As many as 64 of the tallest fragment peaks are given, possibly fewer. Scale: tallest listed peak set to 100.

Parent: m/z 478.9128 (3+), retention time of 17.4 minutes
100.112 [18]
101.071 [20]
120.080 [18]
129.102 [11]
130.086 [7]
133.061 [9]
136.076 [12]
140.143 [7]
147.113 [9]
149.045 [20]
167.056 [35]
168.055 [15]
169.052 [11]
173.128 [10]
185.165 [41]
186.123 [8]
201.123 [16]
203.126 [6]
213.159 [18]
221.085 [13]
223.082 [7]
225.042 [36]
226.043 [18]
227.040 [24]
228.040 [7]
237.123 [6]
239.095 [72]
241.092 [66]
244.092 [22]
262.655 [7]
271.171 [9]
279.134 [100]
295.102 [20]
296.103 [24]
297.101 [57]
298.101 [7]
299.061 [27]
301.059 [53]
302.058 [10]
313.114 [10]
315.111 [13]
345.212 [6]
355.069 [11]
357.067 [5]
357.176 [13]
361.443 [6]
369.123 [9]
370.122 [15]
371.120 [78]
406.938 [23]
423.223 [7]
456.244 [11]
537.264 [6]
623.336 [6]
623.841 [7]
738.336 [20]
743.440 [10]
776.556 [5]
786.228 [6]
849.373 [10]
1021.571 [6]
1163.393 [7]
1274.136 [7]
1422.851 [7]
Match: VIDQIQSNNFEK (confidence 90%)
Mods: none; Theoretical neutral mass: 1433.7151 Da; Precursor error: +1.1 ppm; Cleavages seen: 6 of 11; Measured neutral mass: 1433.717 Da; Order taken from the database: V1-I2, D3-Q4, I5-Q6, S7-N8, F10-E11
Explained peaks: 101.071 immonium Q, 120.080 immonium F, 129.102 y_1-H2O, 130.086 y_1-NH3, 147.113 y_1, 185.165 a_2, 213.159 b_2, 423.223 y_3, 456.244 b_4, 537.264 y_4, 738.336 y_6, 849.373 y_7-NH3

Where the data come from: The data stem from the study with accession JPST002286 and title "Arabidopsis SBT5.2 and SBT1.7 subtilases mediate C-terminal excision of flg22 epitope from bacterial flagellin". The peptides result from digestion with trypsin. Fragmentation by HCD; spectra measured on Q Exactive.